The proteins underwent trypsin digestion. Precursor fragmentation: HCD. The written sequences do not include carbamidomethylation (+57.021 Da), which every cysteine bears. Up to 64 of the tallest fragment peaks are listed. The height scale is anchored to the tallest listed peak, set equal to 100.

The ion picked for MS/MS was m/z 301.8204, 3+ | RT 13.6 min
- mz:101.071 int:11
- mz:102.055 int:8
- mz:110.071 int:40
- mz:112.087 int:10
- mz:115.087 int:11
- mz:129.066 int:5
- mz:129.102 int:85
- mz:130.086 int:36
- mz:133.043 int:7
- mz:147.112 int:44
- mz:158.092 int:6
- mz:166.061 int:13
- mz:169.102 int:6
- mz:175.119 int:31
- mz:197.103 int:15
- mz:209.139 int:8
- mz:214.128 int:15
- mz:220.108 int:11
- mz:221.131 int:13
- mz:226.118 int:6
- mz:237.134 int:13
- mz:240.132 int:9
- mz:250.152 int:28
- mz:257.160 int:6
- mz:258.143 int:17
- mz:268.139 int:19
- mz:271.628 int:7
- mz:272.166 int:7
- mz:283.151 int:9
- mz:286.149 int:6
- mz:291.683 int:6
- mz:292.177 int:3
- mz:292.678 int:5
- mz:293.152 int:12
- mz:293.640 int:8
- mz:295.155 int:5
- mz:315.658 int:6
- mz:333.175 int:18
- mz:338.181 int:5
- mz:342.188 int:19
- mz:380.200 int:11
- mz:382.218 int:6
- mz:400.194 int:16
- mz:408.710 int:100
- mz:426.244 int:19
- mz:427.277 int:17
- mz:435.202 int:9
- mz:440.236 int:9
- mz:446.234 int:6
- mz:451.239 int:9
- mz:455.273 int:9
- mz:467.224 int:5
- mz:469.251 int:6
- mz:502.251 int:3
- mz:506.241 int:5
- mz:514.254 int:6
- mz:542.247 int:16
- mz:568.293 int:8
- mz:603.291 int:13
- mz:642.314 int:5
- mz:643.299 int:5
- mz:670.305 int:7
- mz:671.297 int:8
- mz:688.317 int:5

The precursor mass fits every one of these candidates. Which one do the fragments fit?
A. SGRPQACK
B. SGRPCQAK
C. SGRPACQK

C, namely SGRPACQK. For the b and y ions, the match counts are 5 for A, 5 for B and 7 for C.

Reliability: secure
Assignments: 147.11 (y1), 435.20 (y3), 506.24 (y4), 603.29 (y5), 380.20 (y6++), 408.71 (y7++), 469.25 (b5), 129.10 (y1-H2O), 130.09 (y1-NH3), 257.16 (y2-H2O), 258.14 (y2-NH3), 400.19 (y7-NH3++), 283.15 (b3-H2O), 451.24 (b5-H2O), 382.22 (internal-GRPA), 101.07 (Q immonium), 112.09 (R-NH3 immonium), 133.04 (C(cam) immonium)